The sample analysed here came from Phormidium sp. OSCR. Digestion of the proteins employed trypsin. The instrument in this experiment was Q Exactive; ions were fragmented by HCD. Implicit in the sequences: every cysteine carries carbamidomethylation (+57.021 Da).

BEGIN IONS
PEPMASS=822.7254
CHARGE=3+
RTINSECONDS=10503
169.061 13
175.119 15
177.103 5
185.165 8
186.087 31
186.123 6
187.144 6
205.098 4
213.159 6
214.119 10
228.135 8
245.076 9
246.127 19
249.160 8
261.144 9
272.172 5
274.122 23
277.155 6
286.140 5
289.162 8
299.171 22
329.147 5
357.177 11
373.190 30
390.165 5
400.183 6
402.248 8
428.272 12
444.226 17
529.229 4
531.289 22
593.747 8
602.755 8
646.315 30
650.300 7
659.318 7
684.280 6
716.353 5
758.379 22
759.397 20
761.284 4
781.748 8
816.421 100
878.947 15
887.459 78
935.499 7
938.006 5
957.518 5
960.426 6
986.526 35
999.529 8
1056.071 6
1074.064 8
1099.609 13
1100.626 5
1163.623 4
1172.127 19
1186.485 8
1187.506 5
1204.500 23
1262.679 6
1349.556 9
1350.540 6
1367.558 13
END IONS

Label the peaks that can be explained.
816.421 [y7]; 887.459 [y8]; 986.526 [y9]; 186.087 [int AGG]; 373.190 [b3]; 646.315 [y5]; 274.122 [b2]; 1204.500 [b12]; 531.289 [y4]; 759.397 [y6]; 246.127 [a2]; 444.226 [b4]; 175.119 [y1]; 1367.558 [b13]; 1099.609 [y10]; 357.177 [int EIN]; 1349.556 [b13-H2O]; 245.076 [int DE]; 289.162 [y2]; 228.135 [int IN]; 185.165 [int LV-CO]; 1186.485 [b12-H2O]; 402.248 [y3]; 249.160 [int YL-CO]; 659.318 [b7]; 213.159 [int LV]; 1262.679 [y11]; 277.155 [int YL]; 960.426 [b10]; 286.140 [int GID]

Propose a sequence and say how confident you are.
CLVAGGTGPM(ox)DEYLVAGIDEINR
Conf.: 99%

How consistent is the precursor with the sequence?
The theoretical m/z is 822.7262, which gives an error of -0.9 ppm.

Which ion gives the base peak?
The m/z 816.421 peak is y7, meaning the last 7 residues (GIDEINR), charge 1+.

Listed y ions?
y1, y2, y3, y4, y5, y6, y7, y8, y9, y10 and y11.